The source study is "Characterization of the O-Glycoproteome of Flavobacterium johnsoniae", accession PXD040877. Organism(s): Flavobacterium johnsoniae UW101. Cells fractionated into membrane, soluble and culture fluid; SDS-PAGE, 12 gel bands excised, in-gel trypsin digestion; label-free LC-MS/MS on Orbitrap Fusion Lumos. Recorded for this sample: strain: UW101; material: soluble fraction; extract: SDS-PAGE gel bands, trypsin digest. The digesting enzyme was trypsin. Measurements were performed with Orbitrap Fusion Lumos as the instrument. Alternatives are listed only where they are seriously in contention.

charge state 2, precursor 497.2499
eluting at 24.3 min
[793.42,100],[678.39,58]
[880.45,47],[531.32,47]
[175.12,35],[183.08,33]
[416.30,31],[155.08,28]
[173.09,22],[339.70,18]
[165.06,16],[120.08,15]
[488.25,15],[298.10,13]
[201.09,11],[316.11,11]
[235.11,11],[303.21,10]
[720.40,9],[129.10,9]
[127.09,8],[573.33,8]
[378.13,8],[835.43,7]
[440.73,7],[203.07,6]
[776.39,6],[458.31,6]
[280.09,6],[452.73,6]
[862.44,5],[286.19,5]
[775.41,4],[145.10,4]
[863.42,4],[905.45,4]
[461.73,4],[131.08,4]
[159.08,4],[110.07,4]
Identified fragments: no ion series assigned
ID: no confident match
Neutral mass: 992.485 Da